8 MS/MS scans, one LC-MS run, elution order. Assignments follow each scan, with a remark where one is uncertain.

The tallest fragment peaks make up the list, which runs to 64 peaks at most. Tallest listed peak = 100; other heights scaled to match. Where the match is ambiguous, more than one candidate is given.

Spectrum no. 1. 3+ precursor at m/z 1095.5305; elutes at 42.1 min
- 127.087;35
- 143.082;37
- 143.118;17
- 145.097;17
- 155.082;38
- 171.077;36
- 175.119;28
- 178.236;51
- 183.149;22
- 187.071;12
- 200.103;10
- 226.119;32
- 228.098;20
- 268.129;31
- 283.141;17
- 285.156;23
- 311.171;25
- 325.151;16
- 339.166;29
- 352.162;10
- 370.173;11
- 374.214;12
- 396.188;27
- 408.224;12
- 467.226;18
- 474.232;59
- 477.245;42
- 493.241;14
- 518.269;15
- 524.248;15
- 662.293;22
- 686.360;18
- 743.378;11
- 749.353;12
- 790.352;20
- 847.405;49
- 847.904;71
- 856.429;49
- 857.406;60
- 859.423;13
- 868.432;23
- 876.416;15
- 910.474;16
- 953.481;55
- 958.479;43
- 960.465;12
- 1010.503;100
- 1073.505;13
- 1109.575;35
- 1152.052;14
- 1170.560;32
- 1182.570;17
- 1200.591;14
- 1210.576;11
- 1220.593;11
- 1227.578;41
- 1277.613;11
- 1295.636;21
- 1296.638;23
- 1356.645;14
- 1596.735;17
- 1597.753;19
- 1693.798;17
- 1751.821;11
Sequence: GLPGTP(ox)GTDGPKGASGPAGPP(ox)GAQGPP(ox)GLQGMP(ox)GER [25%]; alternatively anything else [75%]
Identified fragments: 143.118 [a(2)], 175.119 [y(1)], 226.119 [int(GPA)], 268.129 [int(GPP(ox))], 283.141 [int(QGP)], 325.151 [int(GPP(ox)G)], 339.166 [int(AGPP(ox))], 370.173 [int(P(ox)GAQ)], 396.188 [int(QGPP(ox))], 408.224 [b(5)-H2O], 467.226 [int(PP(ox)GAQ)], 474.232 [y(4)], 493.241 [int(PAGPP(ox)G)], 524.248 [int(PP(ox)GAQG)], 662.293 [y(6)], 790.352 [y(7)], 847.405 [y(17)(2+)], 847.904 [y(17)(2+) M+1], 960.465 [y(9)], 1073.505 [y(10)], 1170.560 [y(11)], 1182.570 [b(28)-H2O(2+)], 1227.578 [y(12)], 1596.735 [y(16)], 1693.798 [y(17)]

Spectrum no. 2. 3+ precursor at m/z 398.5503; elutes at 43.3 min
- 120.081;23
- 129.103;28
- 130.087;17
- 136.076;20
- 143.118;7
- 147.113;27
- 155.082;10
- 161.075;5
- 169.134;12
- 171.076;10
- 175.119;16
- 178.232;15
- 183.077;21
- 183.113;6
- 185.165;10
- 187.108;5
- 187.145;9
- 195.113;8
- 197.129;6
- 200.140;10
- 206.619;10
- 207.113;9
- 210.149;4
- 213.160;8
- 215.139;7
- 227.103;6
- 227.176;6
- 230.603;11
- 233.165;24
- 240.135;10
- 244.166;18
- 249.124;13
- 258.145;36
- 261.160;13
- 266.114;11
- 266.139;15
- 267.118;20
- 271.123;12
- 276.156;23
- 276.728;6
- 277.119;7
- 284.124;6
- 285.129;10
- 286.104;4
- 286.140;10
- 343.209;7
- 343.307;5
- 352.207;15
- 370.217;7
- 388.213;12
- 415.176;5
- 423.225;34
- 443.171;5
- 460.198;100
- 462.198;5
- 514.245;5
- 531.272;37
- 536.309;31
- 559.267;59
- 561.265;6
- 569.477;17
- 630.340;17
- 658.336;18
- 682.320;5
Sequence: (cam)-MRDVVLFEK [60%]; alternatively MRD(cam)VVLFEK [10%]; alternatively anything else [30%]
Positional isomers that this scan does not fully resolve.
Identified fragments for the leading candidate: 120.081 [imm. F], 129.103 [y(1)-H2O], 130.087 [y(1)-NH3], 147.113 [y(1)], 161.075 [a(1)], 185.165 [int(VL-CO)], 213.160 [int(VL)], 230.603 [b(3)(2+)], 233.165 [int(LF-CO)], 249.124 [int(FE-CO)], 258.145 [y(2)-H2O], 261.160 [int(LF)], 276.156 [y(2)], 277.119 [int(FE)], 423.225 [y(3)], 443.171 [b(3)-NH3], 460.198 [b(3)], 531.272 [a(4)], 536.309 [y(4)], 559.267 [b(4)], 630.340 [a(5)], 658.336 [b(5)]

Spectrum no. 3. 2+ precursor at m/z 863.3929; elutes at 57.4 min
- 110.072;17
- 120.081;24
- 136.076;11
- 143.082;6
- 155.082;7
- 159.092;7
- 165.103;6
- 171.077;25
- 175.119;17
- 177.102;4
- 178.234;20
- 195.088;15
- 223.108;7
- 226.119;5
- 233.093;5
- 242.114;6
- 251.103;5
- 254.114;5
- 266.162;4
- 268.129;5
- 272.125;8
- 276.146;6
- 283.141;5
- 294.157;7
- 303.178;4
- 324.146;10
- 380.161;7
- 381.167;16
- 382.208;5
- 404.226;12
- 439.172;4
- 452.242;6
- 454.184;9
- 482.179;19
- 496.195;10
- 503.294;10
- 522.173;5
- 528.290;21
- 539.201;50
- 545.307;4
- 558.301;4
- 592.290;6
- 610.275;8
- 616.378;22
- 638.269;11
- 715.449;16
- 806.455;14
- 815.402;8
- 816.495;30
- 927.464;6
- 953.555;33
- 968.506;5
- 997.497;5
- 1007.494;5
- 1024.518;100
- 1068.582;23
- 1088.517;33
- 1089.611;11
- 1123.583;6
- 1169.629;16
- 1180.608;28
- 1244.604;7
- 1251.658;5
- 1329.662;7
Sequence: (carb)-DWHGVPGQVDAAM(ox)AGR [30%]; alternatively anything else [70%]
Identified fragments: 110.072 [imm. H], 159.092 [imm. W], 175.119 [y(1)], 283.141 [int(PGQ)], 294.157 [int(HGV)], 303.178 [y(3)], 381.167 [int(WHG)], 382.208 [int(VPGQ)], 454.184 [a(3)], 482.179 [b(3)], 528.290 [y(6)-CH4SO], 539.201 [b(4)], 592.290 [y(6)], 610.275 [a(5)], 638.269 [b(5)], 927.464 [y(10)-CH4SO], 1024.518 [y(11)-CH4SO], 1088.517 [y(11)], 1123.583 [y(12)-CH4SO], 1180.608 [y(13)-CH4SO], 1244.604 [y(13)]

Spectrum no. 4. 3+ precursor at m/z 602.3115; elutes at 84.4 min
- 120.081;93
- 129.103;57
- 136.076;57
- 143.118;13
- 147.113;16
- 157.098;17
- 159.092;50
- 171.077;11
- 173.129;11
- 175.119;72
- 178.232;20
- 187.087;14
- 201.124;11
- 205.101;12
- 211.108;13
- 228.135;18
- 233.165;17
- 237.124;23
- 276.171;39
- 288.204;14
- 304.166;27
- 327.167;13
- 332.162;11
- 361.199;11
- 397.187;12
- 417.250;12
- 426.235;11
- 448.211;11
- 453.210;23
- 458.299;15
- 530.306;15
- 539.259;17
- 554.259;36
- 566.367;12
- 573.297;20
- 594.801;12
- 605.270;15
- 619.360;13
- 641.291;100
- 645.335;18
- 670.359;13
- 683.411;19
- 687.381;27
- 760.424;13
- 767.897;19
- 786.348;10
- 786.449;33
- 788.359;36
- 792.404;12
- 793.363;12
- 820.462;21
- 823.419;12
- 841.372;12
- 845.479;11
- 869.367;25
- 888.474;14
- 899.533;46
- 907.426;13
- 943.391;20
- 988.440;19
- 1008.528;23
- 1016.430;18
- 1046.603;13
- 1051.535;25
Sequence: VQFELHYQEVK(carb)WR [70%]; alternatively anything else [30%]
Identified fragments: 120.081 [imm. F], 136.076 [imm. Y], 159.092 [imm. W], 175.119 [y(1)], 211.108 [b(2)-NH3], 228.135 [b(2)], 361.199 [y(2)], 594.801 [y(8)(2+)], 888.474 [y(6)], 1051.535 [y(7)]

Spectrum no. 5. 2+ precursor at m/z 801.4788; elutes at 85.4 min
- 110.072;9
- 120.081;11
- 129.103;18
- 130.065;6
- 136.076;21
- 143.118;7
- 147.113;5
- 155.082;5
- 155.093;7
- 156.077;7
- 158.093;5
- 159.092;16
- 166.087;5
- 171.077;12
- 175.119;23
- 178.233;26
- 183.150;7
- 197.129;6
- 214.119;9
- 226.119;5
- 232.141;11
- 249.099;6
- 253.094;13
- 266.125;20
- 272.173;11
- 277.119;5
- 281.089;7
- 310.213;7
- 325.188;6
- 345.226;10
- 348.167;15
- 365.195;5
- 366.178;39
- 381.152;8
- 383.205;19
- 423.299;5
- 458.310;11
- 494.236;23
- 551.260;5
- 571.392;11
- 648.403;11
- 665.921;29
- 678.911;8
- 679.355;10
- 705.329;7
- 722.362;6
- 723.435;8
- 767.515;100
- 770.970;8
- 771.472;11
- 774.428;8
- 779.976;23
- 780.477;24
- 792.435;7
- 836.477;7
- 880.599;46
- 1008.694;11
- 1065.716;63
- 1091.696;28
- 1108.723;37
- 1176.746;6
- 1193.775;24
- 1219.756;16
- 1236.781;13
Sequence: IDHQGK(carb)LPVLLLGR [90%]
Share of listed intensity explained: 50%
Backbone bonds with an ion: 10 of 13
Protein's organism: Homo sapiens
Identified fragments: 110.072 [imm. H], 158.093 [y(1)-NH3], 175.119 [y(1)], 197.129 [int(PV)], 232.141 [y(2)], 253.094 [int(DH)], 266.125 [int(HQ)], 310.213 [int(LPV)], 345.226 [y(3)], 348.167 [b(3)-H2O], 366.178 [b(3)], 381.152 [int(DHQ)], 423.299 [int(LPVL)], 458.310 [y(4)], 494.236 [b(4)], 551.260 [b(5)], 571.392 [y(5)], 678.911 [y(12)-NH3(2+)], 705.329 [b(6)-NH3], 722.362 [b(6)], 767.515 [y(7)], 880.599 [y(8)], 1091.696 [y(10)-NH3], 1108.723 [y(10)], 1219.756 [y(11)-NH3], 1236.781 [y(11)]

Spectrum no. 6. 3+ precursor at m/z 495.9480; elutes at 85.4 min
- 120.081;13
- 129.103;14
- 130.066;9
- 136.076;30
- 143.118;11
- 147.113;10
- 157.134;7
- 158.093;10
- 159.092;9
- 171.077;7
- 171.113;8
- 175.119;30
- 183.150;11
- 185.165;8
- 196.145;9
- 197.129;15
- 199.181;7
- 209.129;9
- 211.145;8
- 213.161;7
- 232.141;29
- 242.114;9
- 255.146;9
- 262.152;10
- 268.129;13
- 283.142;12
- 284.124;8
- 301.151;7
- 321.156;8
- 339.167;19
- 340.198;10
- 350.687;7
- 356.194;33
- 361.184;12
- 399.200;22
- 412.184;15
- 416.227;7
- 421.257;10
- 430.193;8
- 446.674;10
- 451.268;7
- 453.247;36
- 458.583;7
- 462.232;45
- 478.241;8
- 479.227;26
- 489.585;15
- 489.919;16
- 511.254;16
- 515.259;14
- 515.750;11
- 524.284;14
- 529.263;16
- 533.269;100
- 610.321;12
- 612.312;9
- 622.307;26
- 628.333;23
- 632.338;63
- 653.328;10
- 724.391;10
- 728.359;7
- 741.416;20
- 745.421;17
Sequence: (carb)-EKEVVLLVATEGR [75%]; alternatively EK(carb)EVVLLVATEGR [15%]
Positional isomers that this scan does not fully resolve.
Protein's organism: Homo sapiens
Identified fragments for the leading candidate: 143.118 [int(VA-CO)], 158.093 [y(1)-NH3], 171.113 [int(VA)], 175.119 [y(1)], 185.165 [int(VL-CO)], 213.161 [int(VL)], 232.141 [y(2)], 283.142 [b(2)-H2O], 284.124 [b(2)-NH3], 301.151 [b(2)], 361.184 [y(3)], 412.184 [b(3)-H2O], 430.193 [b(3)], 462.232 [y(4)], 511.254 [b(4)-H2O], 515.259 [y(5)-H2O], 529.263 [b(4)], 533.269 [y(5)], 610.321 [b(5)-H2O], 628.333 [b(5)], 632.338 [y(6)], 724.391 [b(6)-NH3], 741.416 [b(6)], 745.421 [y(7)]

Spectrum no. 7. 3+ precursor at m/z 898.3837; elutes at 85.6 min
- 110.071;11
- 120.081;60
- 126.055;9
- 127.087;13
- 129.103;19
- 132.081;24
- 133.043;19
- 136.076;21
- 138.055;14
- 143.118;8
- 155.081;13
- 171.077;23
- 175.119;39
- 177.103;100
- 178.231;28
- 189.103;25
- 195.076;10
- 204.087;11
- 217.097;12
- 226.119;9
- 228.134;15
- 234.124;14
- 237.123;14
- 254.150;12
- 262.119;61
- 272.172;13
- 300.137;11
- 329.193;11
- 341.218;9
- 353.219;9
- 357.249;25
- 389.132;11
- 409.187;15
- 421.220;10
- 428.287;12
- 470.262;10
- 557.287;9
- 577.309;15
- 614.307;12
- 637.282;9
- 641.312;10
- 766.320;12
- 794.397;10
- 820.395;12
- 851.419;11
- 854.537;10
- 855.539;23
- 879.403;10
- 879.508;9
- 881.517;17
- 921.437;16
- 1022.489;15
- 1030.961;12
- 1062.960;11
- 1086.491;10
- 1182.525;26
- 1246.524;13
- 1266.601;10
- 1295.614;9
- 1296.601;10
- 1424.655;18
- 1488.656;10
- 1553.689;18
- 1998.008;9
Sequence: (cam)-FGFC(cam)PMAAHEEIC(cam)TTNEGVM(ox)YR [40%]; alternatively anything else [60%]
Identified fragments: 110.071 [imm. H], 120.081 [imm. F], 133.043 [imm. C(cam)], 136.076 [imm. Y], 175.119 [y(1)], 177.103 [a(1)], 234.124 [a(2)], 262.119 [b(2)], 300.137 [int(PMA)], 389.132 [int(C(cam)PM)], 409.187 [b(3)], 421.220 [y(3)-CH4SO], 577.309 [y(5)-CH4SO], 637.282 [int(PMAAHE)], 641.312 [y(5)], 820.395 [y(7)-CH4SO], 1022.489 [y(9)-CH4SO], 1030.961 [y(18)-CH4SO(2+)], 1062.960 [y(18)(2+)], 1086.491 [y(9)], 1182.525 [y(10)-CH4SO], 1246.524 [y(10)], 1295.614 [y(11)-CH4SO], 1424.655 [y(12)-CH4SO], 1488.656 [y(12)], 1553.689 [y(13)-CH4SO]

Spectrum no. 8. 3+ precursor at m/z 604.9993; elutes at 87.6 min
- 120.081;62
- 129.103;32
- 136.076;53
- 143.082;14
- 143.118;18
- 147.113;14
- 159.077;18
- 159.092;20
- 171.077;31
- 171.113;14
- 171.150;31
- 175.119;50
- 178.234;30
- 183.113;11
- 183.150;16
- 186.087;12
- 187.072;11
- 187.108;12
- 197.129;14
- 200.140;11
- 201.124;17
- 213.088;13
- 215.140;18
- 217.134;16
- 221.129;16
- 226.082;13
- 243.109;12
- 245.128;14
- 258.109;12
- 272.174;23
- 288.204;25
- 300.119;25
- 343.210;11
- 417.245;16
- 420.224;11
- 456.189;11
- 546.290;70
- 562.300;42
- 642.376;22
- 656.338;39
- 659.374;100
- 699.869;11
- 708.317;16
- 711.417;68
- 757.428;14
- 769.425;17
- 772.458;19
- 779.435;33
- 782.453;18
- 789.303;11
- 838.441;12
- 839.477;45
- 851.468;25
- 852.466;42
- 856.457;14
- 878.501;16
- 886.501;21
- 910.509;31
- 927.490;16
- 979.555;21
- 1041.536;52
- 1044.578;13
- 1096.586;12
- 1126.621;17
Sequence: IREQQ(deam)LSANIIEELR [50%]; alternatively IREQ(deam)QLSANIIEELR [45%]
Positional isomers that this scan does not fully resolve.
Protein's organism: Homo sapiens
Identified fragments for the leading candidate: 175.119 [y(1)], 288.204 [y(2)], 417.245 [y(3)], 546.290 [y(4)], 656.338 [b(5)], 659.374 [y(5)], 769.425 [b(6)], 772.458 [y(6)], 838.441 [b(7)-H2O], 856.457 [b(7)], 886.501 [y(7)], 927.490 [b(8)], 1041.536 [b(9)], 1044.578 [y(9)]

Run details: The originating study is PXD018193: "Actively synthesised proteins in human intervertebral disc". The sample is from Homo sapiens. The study examines newly synthesised proteins in human intervertebral disc tissue to compare young (scoliosis surgery) and aged degenerated discs. Nucleus pulposus and annulus fibrosus explants were cultured ex vivo with heavy arginine and lysine so that only newly made proteins carry the label. Sample details: material: nucleus pulposus; treatment: ex vivo explant culture with heavy arginine and lysine in hypoxia (1% oxygen); time: 7 days; medium: arginine- and lysine-free alpha-MEM with 10% dialysed FBS, Arg6 and Lys4. The proteins had been digested by trypsin. These are HCD spectra acquired on Orbitrap Fusion Lumos.